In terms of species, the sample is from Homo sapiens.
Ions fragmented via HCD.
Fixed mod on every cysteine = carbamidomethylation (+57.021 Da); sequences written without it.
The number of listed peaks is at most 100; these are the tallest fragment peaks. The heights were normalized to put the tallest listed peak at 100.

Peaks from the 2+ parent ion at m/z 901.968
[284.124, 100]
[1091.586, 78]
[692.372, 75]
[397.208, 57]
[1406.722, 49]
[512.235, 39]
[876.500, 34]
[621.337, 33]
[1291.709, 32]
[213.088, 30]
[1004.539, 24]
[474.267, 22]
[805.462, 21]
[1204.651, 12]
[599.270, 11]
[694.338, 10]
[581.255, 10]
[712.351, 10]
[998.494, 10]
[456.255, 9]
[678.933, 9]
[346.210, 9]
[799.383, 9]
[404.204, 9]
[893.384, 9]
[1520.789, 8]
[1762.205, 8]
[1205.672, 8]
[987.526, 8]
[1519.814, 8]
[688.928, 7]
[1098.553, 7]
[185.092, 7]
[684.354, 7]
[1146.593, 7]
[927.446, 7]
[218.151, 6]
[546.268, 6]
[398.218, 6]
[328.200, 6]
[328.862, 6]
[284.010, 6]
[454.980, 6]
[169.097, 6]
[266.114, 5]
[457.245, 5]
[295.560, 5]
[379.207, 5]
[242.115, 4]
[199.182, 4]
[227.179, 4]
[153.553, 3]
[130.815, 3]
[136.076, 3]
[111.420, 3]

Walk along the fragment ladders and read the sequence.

The uncharged mass of the precursor at m/z 901.968 (2+) is 1801.921 Da.

Here is the y series, read from the C-terminus and starting from water plus a proton (19.018):
y2 218.151: +199.133 = a gap that could be A + K
y3 346.210: +128.059 = Q
y4 474.267: +128.057 = Q
y5 621.337: +147.070 = F
y6 692.372: +71.035 = A
y7 805.462: +113.090 = L/I
y8 876.500: +71.038 = A
y9 1004.539: +128.039 = Q
y10 1091.586: +87.047 = S
y11 1204.651: +113.065 = L/I
y13 1406.722: +202.071 = a gap that could be A + M, or D + S
y14 1519.814: +113.092 = L/I
Subtracting the last y ion from MH+: 283.11 = a gap that could be P + W

b ladder as read from the N-terminus, with a proton (1.007) as the base:
b2 213.088: +212.081 = a gap that could be D + P
b3 284.124: +71.036 = A
b4 397.208: +113.084 = L/I
b5 512.235: +115.027 = D
b6 599.270: +87.035 = S
b7 712.351: +113.081 = L/I
b8 799.383: +87.032 = S
b9 927.446: +128.063 = Q
b10 998.494: +71.048 = A

Combined: <gap 212.081>ALDSLSQALAFQQ<gap 199.133>. These steps give only the mass of each gap. Each L may be isoleucine.

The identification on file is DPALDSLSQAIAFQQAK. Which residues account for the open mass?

212.081 = DP (calculated 212.080)
199.133 = AK (calculated 199.132)
Peptide mass: 1801.921 Da (calculated).

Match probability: 0.99
Peak labels: b3 = 284.124, y10 = 1091.586, y6 = 692.372, b4 = 397.208, y13 = 1406.722, b5 = 512.235, y8 = 876.500, y5 = 621.337, y12 = 1291.709, b2 = 213.088, y9 = 1004.539, y4 = 474.267, y7 = 805.462, y11 = 1204.651, b6 = 599.270, b7-H2O = 694.338, b6-H2O = 581.255, b7 = 712.351, b10 = 998.494, y4-H2O = 456.255, y3 = 346.210, b8 = 799.383, y9-NH3 = 987.526, y14 = 1519.814, a2 = 185.092, a7 = 684.354, b9 = 927.446, y2 = 218.151, y3-H2O = 328.200, internal-PA = 169.097, b3-H2O = 266.114, y4-NH3 = 457.245